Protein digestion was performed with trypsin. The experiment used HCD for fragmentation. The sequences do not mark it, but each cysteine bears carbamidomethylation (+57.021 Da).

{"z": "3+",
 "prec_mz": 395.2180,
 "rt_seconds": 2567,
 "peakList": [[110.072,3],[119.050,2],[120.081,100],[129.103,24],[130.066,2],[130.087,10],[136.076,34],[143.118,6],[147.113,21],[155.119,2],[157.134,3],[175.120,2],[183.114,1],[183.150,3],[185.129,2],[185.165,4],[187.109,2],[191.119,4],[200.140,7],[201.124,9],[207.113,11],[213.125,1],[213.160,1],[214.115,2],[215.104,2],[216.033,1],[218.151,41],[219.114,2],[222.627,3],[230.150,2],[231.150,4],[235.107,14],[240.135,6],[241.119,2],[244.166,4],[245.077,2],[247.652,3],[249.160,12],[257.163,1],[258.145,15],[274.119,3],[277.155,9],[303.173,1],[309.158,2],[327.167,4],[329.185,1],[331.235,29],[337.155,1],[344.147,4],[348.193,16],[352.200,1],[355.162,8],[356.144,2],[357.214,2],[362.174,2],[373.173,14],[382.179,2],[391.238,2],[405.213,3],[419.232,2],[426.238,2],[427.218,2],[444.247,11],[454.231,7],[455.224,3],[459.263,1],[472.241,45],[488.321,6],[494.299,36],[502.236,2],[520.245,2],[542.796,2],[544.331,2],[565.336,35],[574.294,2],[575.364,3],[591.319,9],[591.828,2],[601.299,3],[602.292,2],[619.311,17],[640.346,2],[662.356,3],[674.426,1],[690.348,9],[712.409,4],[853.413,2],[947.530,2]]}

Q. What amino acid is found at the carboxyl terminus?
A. K = lysine.

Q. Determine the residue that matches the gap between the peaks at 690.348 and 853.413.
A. The gap comes to 163.065. The residue that fits is tyrosine (Y), residue mass 163.063.

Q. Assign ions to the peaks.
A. 120.081 immonium F, 129.103 y1-H2O+, 130.087 y1-NH3+, 136.076 immonium Y, 147.113 y1+, 157.134 int LA-CO, 185.129 int LA, 187.109 int DV-CO, 191.119 int FA-CO, 200.140 y2-H2O+, 201.124 y2-NH3+, 207.113 int AY-CO, 215.104 int DV, 218.151 y2+, 219.114 int FA, 230.150 a2+, 235.107 int AY, 240.135 b2-H2O+, 241.119 b2-NH3+, 245.077 int ED, 247.652 y4++, 249.160 int YL-CO, 258.145 b2+, 277.155 int YL, 331.235 y3+, 344.147 int EDV, 348.193 y6-NH3++, 355.162 b3-H2O+, 356.144 b3-NH3+, 362.174 int DVF, 373.173 b3+, 382.179 int FAY, 419.232 int AYLA, 444.247 a4+, 454.231 b4-H2O+, 472.241 b4+, 494.299 y4+, 565.336 y5+, 591.319 a5+, 601.299 b5-H2O+, 619.311 b5+, 662.356 a6+, 690.348 b6+, 712.409 y6+, 853.413 b7+

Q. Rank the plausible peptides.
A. KEDVFAYLAK, probability 0.99